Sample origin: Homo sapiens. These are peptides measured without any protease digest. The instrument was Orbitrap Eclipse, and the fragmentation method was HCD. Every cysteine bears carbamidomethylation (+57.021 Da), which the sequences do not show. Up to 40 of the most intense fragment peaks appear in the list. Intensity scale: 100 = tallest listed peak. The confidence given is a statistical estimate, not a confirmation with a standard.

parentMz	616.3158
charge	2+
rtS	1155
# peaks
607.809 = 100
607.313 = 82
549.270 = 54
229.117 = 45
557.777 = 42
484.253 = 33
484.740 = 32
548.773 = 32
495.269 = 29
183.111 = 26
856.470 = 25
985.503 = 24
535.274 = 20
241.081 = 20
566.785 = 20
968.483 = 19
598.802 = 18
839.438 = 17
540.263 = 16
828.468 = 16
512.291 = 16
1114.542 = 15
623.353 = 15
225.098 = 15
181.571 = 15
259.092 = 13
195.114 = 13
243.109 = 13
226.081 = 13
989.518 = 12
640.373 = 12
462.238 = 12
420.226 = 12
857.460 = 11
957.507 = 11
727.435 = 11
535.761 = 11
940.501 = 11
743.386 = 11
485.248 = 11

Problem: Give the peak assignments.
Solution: b2-H2O 225.098, b2-NH3 226.081, y2-H2O 229.117, int(EE-H2O) 241.081, b2 243.109, int(EE) 259.092, b7-NH3²⁺ 420.226, b8-H2O²⁺ 484.253, b8-NH3²⁺ 484.740, y8²⁺ 495.269, b4 512.291, b9-H2O²⁺ 548.773, b9-NH3²⁺ 549.270, b9²⁺ 557.777, precursor-H2O²⁺ 607.313, precursor-NH3²⁺ 607.809, b5-NH3 623.353, b6 727.435, a7 828.468, b7-NH3 839.438, b7 856.470, a8 957.507, b8-NH3 968.483, b8 985.503, y8 989.518, b9 1114.542

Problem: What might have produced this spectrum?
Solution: QNLRKSEEEV
Certainty: very strong

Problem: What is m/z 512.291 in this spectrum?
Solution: m/z 512.291: b4, the first 4 residues (QNLR), charge 1+.

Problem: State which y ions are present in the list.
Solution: y8.

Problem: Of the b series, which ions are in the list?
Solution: b2, b4, b6, b7, b8 and b9.

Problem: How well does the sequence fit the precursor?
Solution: The theoretical m/z is 616.3175, which gives an error of -2.7 ppm.